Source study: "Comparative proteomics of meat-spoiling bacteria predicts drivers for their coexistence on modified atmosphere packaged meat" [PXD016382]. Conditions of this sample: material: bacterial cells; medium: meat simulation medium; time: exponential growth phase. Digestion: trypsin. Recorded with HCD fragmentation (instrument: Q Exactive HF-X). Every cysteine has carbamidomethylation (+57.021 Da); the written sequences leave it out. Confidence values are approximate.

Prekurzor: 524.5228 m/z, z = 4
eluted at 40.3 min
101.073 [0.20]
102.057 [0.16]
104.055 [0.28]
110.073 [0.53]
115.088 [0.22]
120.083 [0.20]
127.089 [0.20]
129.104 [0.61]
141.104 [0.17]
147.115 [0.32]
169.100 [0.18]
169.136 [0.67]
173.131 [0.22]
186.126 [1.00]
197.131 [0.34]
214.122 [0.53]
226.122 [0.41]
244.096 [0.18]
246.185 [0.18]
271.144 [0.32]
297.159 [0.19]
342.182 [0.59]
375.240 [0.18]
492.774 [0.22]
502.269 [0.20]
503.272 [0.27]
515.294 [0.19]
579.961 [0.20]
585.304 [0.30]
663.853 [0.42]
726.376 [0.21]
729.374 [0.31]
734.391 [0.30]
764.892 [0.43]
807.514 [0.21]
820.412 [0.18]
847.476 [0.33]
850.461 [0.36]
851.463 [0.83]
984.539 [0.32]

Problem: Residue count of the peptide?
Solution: Its length is 19 residues.

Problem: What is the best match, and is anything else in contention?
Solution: NVGAPQAMDQVHLYSTHVK 99%

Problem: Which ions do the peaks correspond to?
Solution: 101.073 [Q immonium] | 104.055 [M immonium] | 110.073 [H immonium] | 129.104 [y1-H2O] | 141.104 [int AP-CO] | 147.115 [y1] | 169.100 [int AP] | 186.126 [a2] | 214.122 [b2] | 226.122 [int PQ] | 244.096 [int DQ] | 246.185 [y2] | 271.144 [b3] | 297.159 [int APQ] | 342.182 [b4] | 492.774 [y8++] | 585.304 [y15+++] | 663.853 [y11++] | 729.374 [y12++] | 734.391 [y6] | 764.892 [y13++] | 820.412 [y14-NH3++] | 847.476 [y7] | 984.539 [y8]

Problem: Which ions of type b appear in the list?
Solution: b2, b3 and b4.

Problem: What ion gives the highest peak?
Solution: Assignment for m/z 186.126: a2, i.e. the first 2 residues (NV), charge 1+, minus CO.

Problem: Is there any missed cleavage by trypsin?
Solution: Zero missed sites.